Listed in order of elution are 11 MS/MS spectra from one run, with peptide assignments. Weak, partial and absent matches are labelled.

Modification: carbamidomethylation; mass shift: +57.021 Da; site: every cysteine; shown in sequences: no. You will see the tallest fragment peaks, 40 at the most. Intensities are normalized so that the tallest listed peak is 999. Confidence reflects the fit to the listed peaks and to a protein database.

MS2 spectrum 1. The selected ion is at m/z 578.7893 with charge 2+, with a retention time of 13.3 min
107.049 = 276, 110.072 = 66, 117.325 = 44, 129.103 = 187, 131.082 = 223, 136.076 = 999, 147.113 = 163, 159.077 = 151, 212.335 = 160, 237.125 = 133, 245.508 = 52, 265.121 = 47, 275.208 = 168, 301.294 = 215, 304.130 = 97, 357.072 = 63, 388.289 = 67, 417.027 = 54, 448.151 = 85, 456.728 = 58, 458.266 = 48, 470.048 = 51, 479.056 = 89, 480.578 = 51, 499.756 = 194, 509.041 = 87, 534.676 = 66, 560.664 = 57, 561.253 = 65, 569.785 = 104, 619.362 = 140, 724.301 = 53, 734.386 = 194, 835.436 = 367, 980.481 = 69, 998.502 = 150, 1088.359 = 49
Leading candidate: GTYTDCAIKK
Certainty: confident, 99%
Fragment annotation: 129.103 [y1-18], 131.082 [a2], 136.076 [imm Y], 147.113 [y1], 159.077 [b2], 237.125 [internal TY-28], 265.121 [internal TY], 275.208 [y2], 304.130 [b3-18], 388.289 [y3], 448.151 [internal TDCA], 499.756 [y8^2], 569.785 [p-18^2], 619.362 [y5], 734.386 [y6], 835.436 [y7], 980.481 [y8-18], 998.502 [y8]

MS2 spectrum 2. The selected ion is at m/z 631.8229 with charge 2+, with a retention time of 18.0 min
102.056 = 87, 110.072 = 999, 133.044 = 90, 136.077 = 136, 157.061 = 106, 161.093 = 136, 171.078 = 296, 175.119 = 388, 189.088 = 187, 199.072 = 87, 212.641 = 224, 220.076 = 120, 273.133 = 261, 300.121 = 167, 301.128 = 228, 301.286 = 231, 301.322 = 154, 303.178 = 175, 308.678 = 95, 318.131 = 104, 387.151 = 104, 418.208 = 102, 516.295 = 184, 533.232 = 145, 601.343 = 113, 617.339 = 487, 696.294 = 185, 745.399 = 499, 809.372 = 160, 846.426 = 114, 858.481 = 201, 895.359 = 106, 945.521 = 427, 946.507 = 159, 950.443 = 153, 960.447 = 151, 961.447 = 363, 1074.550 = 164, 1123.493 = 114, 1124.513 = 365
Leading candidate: TSLCAIWQQR
Certainty: fairly confident, 90%
Fragment annotation: 133.044 [imm C(cam)], 161.093 [a2], 171.078 [b2-18], 175.119 [y1], 189.088 [b2], 303.178 [y2], 533.232 [b5], 960.447 [b8], 1074.550 [y8]

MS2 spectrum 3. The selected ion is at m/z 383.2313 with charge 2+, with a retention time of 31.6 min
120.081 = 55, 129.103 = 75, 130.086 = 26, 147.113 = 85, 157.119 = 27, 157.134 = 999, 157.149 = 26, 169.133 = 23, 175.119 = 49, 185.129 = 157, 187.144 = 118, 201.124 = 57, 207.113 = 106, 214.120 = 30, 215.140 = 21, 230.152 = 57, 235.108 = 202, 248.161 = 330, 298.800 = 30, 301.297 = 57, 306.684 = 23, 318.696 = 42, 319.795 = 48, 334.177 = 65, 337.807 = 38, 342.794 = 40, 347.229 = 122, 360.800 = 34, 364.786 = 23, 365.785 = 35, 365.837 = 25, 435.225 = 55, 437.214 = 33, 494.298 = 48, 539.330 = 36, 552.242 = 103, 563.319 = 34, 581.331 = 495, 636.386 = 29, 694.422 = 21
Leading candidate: AISFVTK
Certainty: confident, 99%
Fragment annotation: 120.081 [imm F], 129.103 [y1-18], 130.086 [y1-17], 147.113 [y1], 157.134 [a2], 185.129 [b2], 201.124 [internal IS], 207.113 [internal SF-28], 230.152 [y2-18], 235.108 [internal SF], 248.161 [y2], 334.177 [internal SFV], 347.229 [y3], 435.225 [internal SFVT], 494.298 [y4], 563.319 [y5-18], 581.331 [y5]

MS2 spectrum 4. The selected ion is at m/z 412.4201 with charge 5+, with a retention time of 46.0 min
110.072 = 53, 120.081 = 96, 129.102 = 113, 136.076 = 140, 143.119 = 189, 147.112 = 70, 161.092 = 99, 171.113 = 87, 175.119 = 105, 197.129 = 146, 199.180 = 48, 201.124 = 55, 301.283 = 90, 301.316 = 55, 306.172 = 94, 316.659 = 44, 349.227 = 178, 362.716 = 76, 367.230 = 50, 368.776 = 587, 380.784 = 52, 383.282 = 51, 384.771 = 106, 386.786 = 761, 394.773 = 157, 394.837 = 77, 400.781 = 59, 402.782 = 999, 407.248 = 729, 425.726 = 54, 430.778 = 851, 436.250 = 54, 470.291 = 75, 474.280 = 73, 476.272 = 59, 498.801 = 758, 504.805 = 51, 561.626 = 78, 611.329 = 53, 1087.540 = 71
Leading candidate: GLTSPCKDINTFIHGNKR
Certainty: fairly confident, 90%
Fragment annotation: 110.072 [imm H], 120.081 [imm F], 143.119 [a2], 171.113 [b2], 175.119 [y1], 306.172 [y5^2], 362.716 [y6^2], 436.250 [y7^2], 474.280 [y4], 611.329 [y5]

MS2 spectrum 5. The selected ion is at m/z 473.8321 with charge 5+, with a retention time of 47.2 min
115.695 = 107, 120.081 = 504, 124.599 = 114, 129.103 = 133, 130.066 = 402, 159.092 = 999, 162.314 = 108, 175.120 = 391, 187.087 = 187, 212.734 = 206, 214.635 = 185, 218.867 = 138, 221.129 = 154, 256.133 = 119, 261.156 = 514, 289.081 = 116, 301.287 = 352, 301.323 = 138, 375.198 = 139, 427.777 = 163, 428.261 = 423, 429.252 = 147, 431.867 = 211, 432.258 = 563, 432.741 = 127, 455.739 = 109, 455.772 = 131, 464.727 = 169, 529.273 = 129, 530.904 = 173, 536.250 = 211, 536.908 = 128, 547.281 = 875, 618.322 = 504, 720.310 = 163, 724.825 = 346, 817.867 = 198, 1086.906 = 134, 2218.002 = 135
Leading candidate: not identified

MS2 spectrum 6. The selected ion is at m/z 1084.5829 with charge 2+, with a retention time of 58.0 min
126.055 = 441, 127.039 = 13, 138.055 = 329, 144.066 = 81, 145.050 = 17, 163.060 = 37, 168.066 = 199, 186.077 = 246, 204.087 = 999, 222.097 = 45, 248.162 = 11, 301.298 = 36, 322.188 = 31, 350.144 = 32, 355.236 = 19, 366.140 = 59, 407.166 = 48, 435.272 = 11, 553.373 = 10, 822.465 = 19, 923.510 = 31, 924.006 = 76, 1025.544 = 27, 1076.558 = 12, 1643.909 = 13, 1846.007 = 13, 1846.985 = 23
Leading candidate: AIHIQAENGPHLLVEAEQAK
Certainty: tentative, 60%
Runners-up: other (tentative, 40%)
Fragment annotation: 322.188 [b3], 435.272 [b4], 1846.985 [y17]

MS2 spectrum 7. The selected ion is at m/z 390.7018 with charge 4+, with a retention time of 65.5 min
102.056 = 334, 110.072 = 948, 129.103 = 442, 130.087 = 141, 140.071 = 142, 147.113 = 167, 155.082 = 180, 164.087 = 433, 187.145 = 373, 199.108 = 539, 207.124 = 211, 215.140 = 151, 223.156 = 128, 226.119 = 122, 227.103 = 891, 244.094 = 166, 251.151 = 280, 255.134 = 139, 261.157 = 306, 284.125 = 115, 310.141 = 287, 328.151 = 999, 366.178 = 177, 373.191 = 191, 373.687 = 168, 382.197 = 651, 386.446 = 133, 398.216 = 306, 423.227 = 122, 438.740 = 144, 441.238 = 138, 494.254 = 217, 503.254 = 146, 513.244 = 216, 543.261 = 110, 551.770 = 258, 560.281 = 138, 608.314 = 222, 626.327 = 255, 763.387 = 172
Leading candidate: EPTLNKVLDACDGK
Certainty: fairly confident, 85%
Runners-up: other (doubtful, 15%)
Fragment annotation: 102.056 [a1], 129.103 [y1-18], 130.087 [y1-17], 147.113 [y1], 187.145 [internal TL-28], 199.108 [a2], 215.140 [internal TL], 227.103 [b2], 310.141 [b3-18], 328.151 [b3], 386.446 [p-17^4], 423.227 [b4-18], 441.238 [b4], 494.254 [y9-18^2], 503.254 [y9^2], 551.770 [y10-17^2], 560.281 [y10^2], 608.314 [y11-17^2]

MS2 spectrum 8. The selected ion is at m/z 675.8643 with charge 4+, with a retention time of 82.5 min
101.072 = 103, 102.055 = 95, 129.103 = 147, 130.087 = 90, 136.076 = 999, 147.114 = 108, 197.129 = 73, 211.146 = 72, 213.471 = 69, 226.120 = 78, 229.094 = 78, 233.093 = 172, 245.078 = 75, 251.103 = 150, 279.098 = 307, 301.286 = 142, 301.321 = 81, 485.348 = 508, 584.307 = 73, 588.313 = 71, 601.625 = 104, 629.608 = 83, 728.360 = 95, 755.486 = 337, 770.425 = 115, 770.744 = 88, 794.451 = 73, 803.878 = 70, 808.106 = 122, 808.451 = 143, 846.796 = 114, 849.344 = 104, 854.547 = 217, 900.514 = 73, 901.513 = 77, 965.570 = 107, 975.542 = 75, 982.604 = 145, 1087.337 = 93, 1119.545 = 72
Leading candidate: YDLSRPTASQLEDELQVGNVPLKK
Certainty: fairly confident, 90%
Fragment annotation: 101.072 [imm Q], 102.055 [imm E], 129.103 [y1-18], 130.087 [y1-17], 136.076 [imm Y], 147.114 [y1], 197.129 [internal VP], 211.146 [internal PL], 245.078 [internal ED], 251.103 [a2], 279.098 [b2], 485.348 [y4], 755.486 [y7], 770.425 [y21^3], 808.106 [y22^3], 854.547 [y8], 965.570 [y9-17], 982.604 [y9], 1119.545 [b10]

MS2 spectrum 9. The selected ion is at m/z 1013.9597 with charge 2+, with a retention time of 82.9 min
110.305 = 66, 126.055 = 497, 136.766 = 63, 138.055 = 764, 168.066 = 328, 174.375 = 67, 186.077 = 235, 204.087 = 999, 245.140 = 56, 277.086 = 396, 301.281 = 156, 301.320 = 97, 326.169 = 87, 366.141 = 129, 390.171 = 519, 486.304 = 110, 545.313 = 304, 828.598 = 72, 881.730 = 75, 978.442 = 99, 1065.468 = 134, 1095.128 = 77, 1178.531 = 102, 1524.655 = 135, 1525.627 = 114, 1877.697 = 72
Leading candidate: M[Oxidation]ELLGCELSGCSEPLGMK
Certainty: fairly confident, 90%
Fragment annotation: 277.086 [b2], 390.171 [b3], 545.313 [y5], 978.442 [y9], 1065.468 [y10], 1524.655 [y14]

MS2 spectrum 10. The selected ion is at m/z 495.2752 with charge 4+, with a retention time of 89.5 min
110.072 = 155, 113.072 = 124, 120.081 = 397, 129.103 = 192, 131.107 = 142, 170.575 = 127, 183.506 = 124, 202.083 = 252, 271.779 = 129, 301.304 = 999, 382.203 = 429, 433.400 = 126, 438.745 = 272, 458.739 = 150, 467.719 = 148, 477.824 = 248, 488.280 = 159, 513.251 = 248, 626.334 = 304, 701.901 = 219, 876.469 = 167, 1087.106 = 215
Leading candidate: NSFNISNLLVLHLSHNR
Certainty: fairly confident, 90%
Fragment annotation: 110.072 [imm H], 120.081 [imm F], 202.083 [b2], 382.203 [y6^2], 438.745 [y7^2], 488.280 [y8^2], 513.251 [y4], 626.334 [y5], 701.901 [y12^2]

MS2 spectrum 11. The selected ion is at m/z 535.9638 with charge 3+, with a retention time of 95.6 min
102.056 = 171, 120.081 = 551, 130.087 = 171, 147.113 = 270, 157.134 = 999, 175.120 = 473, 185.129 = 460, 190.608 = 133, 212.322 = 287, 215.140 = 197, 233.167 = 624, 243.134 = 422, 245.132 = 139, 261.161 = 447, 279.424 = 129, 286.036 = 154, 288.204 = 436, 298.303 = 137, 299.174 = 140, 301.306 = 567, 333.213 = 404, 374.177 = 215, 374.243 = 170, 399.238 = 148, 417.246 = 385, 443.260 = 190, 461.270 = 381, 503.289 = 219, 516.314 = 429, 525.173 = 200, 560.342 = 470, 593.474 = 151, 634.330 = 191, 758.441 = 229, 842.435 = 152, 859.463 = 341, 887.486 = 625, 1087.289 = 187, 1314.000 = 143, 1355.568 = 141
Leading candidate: LFLEMIGNQVQSVK
Certainty: confident, 99%
Fragment annotation: 102.056 [imm E], 120.081 [imm F], 130.087 [y1-17], 147.113 [y1], 233.167 [a2], 261.161 [b2], 333.213 [y3], 374.177 [internal LEM], 374.243 [b3], 443.260 [y4-18], 461.270 [y4], 503.289 [b4], 560.342 [y5], 634.330 [b5], 842.435 [y8-17], 859.463 [y8]

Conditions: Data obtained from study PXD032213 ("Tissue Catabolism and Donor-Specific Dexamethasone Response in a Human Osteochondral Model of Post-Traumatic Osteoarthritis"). The sample under study is from Homo sapiens. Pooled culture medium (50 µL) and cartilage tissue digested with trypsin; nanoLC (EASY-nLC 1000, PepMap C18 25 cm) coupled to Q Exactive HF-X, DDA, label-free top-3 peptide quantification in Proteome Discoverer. Conditions of this sample: material: articular cartilage; clinical group: normal (Collins grade 0-1); treatment: no treatment; time: 21 days culture; medium: low-glucose phenol red-free DMEM. The digesting enzyme was trypsin. Acquisition: HCD on Q Exactive HF-X.